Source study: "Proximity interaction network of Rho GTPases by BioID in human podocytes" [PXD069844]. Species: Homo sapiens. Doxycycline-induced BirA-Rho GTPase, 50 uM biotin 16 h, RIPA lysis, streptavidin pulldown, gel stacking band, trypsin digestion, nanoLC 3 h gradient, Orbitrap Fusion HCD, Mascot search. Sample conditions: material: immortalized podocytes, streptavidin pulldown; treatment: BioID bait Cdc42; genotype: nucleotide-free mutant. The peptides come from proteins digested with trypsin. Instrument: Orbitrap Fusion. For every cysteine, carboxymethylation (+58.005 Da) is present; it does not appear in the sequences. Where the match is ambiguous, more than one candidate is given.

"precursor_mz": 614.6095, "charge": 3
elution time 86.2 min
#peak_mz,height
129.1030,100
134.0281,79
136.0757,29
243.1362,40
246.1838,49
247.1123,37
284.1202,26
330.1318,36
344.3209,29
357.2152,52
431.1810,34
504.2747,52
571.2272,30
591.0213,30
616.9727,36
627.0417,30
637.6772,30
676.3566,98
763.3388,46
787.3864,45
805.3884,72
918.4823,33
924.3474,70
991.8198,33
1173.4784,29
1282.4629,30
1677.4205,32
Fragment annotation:
246.1838  y2 +VK
504.2747  y4 +EE
676.3566  y6 +TA
805.3884  y7 +E
918.4823  y8 +L
763.3388  b7
924.3474  b8 +C
129.1030  y1-H2O
357.2152  y3-H2O
787.3864  y7-H2O
243.1362  LE internal
330.1318  AEE internal
431.1810  EDSV internal
Sequences that fit:
1. KM(+15.99)EDSVGCLETAEEVK - good, 90%
PTMs: oxidation on M2 | Precursor error: -0.2 ppm | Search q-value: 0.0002 | Precursor neutral mass: 1840.807 Da | Order not fixed by the main ion series: K1-G7, T11-A12, V15-K16